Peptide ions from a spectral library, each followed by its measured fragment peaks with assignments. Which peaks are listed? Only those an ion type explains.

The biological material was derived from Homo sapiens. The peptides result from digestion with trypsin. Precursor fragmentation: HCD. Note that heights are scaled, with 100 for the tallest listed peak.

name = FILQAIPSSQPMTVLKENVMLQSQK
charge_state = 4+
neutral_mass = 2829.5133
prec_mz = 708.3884
873.469 (100) y15++
573.340 (63) b5
120.081 (57) F immonium
686.425 (54) b6
233.165 (42) a2
313.187 (36) int(LQA)
400.182 (34) int(PSSQ)
261.160 (32) b2
759.422 (32) y13++
734.382 (30) y6
129.103 (26) y1-H2O
582.648 (26) y15+++
1076.543 (26) y9
242.150 (24) int(LQ)
185.092 (23) int(PS)
101.072 (23) Q immonium
603.344 (21) y5
1073.059 (21) y19++
362.203 (21) y3
201.106 (18) int(PM-CO)
825.442 (18) y14++ isotope
1204.635 (17) y10
426.272 (17) int(ILQA)
716.040 (16) y19+++ isotope
229.101 (16) int(PM)
157.097 (14) int(PS-CO)
824.941 (14) y14++
330.148 (14) int(PMT)
429.216 (14) int(PMTV)
929.486 (13) y8-H2O
490.263 (13) y4
947.499 (12) y8
542.304 (12) int(PMTVL)
502.304 (12) b4
556.312 (11) b5-NH3
216.098 (11) int(SQ)
658.430 (11) a6
715.704 (10) y19+++
1317.711 (10) y11
864.959 (10) y15-NH3++
545.347 (10) a5
201.124 (9) int(TV)
670.400 (8) int(PMTVLK)
864.458 (8) y15-H2O++
Match probability: 0.99

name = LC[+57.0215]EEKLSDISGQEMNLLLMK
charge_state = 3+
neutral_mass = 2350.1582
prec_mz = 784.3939
975.451 (100) b8
991.535 (93) y8
862.495 (78) y7
129.103 (78) y1-H2O
274.122 (74) b2
147.113 (69) y1
278.154 (69) y2
391.238 (67) y3
133.043 (50) C(cam) immonium
731.452 (49) y6
1088.531 (49) b9
1176.608 (48) y10
1263.647 (48) y11
488.226 (44) b8++
101.072 (38) Q immonium
504.323 (37) y4
246.127 (33) a2
773.384 (30) b6
186.088 (29) int(GQ)
902.462 (28) y16-NH3++ isotope
1232.594 (27) b11
130.087 (27) y1-NH3
1119.573 (27) y9
617.404 (21) y5
201.124 (21) int(LS)
588.284 (21) b10++
901.959 (21) y16-NH3++
551.299 (19) y9-H2O++
1039.522 (19) y18++
924.441 (19) b16++
1175.563 (18) b10
860.415 (18) b7
102.055 (18) E immonium
403.167 (16) b3
145.061 (16) int(SG)
660.303 (16) b5
Match probability: 0.99

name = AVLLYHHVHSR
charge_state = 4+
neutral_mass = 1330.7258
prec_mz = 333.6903
635.342 (100) y5
143.119 (73) a2
498.281 (53) y4
110.072 (42) H immonium
399.212 (34) y3
175.120 (29) y1
136.077 (20) Y immonium
171.113 (14) b2
262.152 (12) y2
414.218 (11) int(LYH)
386.702 (6) y6++
158.093 (6) y1-NH3
382.188 (4) y3-NH3
772.397 (4) y6
438.193 (4) int(YHH)
Match probability: 0.99